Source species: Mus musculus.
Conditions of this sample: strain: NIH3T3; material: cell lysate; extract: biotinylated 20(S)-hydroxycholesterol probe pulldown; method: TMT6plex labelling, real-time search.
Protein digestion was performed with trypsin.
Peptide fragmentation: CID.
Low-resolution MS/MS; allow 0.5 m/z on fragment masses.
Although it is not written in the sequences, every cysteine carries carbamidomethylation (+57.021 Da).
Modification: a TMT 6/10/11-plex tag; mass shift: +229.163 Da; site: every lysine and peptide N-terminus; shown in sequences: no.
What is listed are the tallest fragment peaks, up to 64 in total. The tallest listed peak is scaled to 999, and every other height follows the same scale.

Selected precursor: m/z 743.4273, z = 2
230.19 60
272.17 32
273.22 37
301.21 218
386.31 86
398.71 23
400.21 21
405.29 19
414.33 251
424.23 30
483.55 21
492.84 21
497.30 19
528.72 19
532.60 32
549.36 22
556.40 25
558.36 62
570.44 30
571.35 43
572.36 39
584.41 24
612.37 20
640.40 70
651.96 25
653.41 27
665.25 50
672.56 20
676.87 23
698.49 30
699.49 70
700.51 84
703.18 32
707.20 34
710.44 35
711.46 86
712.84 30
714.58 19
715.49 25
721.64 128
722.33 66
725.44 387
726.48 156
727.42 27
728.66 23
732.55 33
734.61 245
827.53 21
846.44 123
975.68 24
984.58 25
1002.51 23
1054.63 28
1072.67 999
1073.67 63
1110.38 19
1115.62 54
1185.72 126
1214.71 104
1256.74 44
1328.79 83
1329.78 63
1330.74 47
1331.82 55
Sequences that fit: {"AIPESSSTLVPR": 0.99}
Calculated mass: 1484.8401 Da
Intensity explained: 56%
Cleavages seen: 8 of 11
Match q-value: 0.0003
Precursor neutral mass: 1484.840 Da
Annotation:
y2: 272.17
a1: 273.22
b1: 301.21
a2: 386.31
b2: 414.33
a4: 612.37
b4: 640.40
a5: 699.49
b5-17: 710.44
b5: 727.42
precursor-18^2: 734.61
y8: 846.44
y9: 975.68
b8-18: 984.58
b8: 1002.51
y10-18: 1054.63
y10: 1072.67
y10 isotope: 1073.67
b9: 1115.62
y11: 1185.72
b10: 1214.71